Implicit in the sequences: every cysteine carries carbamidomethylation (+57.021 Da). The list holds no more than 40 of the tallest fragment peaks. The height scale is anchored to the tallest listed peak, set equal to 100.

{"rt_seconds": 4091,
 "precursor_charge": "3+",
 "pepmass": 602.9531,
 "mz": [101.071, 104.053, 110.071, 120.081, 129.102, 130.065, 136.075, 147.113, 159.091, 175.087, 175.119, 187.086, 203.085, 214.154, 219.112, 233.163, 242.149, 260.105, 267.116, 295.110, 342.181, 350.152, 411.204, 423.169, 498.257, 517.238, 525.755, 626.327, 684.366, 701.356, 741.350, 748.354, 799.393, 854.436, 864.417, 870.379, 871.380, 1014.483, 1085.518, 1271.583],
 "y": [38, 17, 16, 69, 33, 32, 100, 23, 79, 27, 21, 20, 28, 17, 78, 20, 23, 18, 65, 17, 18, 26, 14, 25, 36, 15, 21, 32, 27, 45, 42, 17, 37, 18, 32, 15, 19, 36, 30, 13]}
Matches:
1. YMQLWASQDGETHIK: 0.99
Mods: none
Molecular formula: C80H119N21O25S
Error: -1.8 ppm
Matched intensity: 44%
Precursor neutral mass: 1805.837 Da
Annotated peaks: 101.071 [Q immonium]; 104.053 [M immonium]; 110.071 [H immonium]; 129.102 [y1-H2O]; 136.075 [Y immonium]; 147.113 [y1]; 159.091 [W immonium]; 267.116 [a2]; 295.110 [b2]; 423.169 [b3]; 684.366 [y6]; 748.354 [y13-NH3²⁺]; 799.393 [y7]; 1014.483 [y9]; 1085.518 [y10]
Likely also present: MAFLDGAPPER [z=2] - 175.119 [y1]; 203.085 [b2]; 350.152 [b3]; 626.327 [y6]; 741.350 [y7]; 854.436 [y8]

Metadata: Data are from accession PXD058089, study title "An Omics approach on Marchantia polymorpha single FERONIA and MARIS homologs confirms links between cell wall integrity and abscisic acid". Taxon: Marchantia polymorpha. Sample conditions: run type: fraction series; material: thallus with rhizoids; pooled conditions: Tak-1, Tak-2, Mpfer-1, Mpmri-1; extract: strong cation exchange fractionation; fraction: SCX fraction 8. Cleaved with trypsin. Mass spectrometer Q Exactive Plus, fragmentation HCD.